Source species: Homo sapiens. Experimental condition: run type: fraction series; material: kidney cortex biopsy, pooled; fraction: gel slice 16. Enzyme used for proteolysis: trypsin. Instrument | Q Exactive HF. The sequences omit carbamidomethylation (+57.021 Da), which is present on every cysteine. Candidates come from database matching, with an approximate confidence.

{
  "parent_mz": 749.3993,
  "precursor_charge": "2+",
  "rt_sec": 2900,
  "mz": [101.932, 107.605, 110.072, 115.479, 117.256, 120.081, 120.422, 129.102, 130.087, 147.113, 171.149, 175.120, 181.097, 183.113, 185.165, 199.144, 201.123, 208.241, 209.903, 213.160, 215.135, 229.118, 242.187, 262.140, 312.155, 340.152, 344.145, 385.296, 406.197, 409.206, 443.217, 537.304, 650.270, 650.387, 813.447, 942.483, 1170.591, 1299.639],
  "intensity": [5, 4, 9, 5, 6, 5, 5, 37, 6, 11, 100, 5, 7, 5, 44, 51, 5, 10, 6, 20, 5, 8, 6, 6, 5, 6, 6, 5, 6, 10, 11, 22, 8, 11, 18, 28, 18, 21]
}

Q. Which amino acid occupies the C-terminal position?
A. Lysine (K).

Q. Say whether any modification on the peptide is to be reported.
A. No modification to report.

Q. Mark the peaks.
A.
mz,ion
147.113,y1
262.140,y2
409.206,y3
537.304,y4
650.387,y5
813.447,y6
942.483,y7
1170.591,y9
1299.639,y10
199.144,b2
443.217,b4
129.102,y1-H2O
130.087,y1-NH3
171.149,a2
201.123,VE-CO internal
229.118,VE internal
242.187,LK internal
344.145,VED internal
406.197,IEY internal
120.081,Imm-F

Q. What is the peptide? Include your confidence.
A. VVEDIEYLKFDK
Probability: 99%
Alternatives: nothing close

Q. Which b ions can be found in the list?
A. b2 and b4.

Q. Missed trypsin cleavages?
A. The count is 1, after K9.

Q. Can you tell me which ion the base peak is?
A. Peak at m/z 171.149, assigned a2: the first 2 residues (VV), charge 1+, minus CO.

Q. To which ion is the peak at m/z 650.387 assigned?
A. m/z: 650.387 | Ion: y5 | Description: the last 5 residues (LKFDK), charge 1+